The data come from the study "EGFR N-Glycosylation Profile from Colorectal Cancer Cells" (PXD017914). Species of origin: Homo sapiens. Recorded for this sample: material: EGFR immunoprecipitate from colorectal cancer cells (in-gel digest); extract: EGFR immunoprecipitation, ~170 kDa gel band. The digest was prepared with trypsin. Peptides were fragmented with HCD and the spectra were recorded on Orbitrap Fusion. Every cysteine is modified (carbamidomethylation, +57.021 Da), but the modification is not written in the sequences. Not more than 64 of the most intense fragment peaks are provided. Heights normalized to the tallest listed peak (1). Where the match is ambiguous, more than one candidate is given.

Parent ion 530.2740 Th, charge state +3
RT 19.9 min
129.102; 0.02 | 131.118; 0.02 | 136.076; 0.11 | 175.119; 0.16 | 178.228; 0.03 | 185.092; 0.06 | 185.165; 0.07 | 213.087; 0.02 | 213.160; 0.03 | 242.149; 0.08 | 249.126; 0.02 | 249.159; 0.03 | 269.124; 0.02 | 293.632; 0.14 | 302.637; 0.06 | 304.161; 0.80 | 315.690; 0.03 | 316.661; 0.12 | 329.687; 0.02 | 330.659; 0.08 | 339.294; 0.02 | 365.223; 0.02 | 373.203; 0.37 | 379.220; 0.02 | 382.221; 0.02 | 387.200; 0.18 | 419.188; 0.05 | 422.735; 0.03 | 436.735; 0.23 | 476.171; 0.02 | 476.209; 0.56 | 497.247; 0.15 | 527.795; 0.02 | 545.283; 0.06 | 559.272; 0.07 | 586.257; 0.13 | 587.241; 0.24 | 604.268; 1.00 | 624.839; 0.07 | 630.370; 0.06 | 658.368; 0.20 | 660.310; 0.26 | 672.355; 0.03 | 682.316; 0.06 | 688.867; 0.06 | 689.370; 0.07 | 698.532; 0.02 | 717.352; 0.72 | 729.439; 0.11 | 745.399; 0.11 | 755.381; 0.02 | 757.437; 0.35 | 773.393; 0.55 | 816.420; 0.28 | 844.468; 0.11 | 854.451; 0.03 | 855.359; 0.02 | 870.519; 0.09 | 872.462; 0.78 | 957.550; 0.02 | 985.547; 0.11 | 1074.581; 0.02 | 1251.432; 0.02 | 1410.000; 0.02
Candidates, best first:
1. DPQRYLVIQGDER: confident
Calculated mass: 1587.8005 Da | Bond coverage: 11 of 12 | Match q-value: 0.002 | Source protein: Epidermal growth factor receptor (EGFR, P00533) | Location: 974-986 | Neutral mass: 1587.800 Da
Ions assigned: 175.119 -> y1, 304.161 -> y2, 419.188 -> y3, 476.209 -> y4, 604.268 -> y5, 302.637 -> y5^2+, 717.352 -> y6, 816.420 -> y7, 624.839 -> y10^2+, 688.867 -> y11^2+, 213.087 -> b2, 497.247 -> b4, 249.126 -> b4^2+, 660.310 -> b5, 330.659 -> b5^2+, 773.393 -> b6, 387.200 -> b6^2+, 872.462 -> b7, 436.735 -> b7^2+, 985.547 -> b8, 586.257 -> y5-H2O, 587.241 -> y5-NH3, 293.632 -> y5-H2O^2+, 755.381 -> b6-H2O, 854.451 -> b7-H2O, 185.092 -> a2, 745.399 -> a6, 844.468 -> a7, 957.550 -> a8, 185.165 -> LV-CO internal, 213.160 -> LV internal, 242.149 -> IQ internal, 382.221 -> PQR internal, 545.283 -> PQRY internal, 658.368 -> PQRYL internal, 757.437 -> PQRYLV internal, 136.076 -> immonium Y, 689.370 -> y11^2+ isotope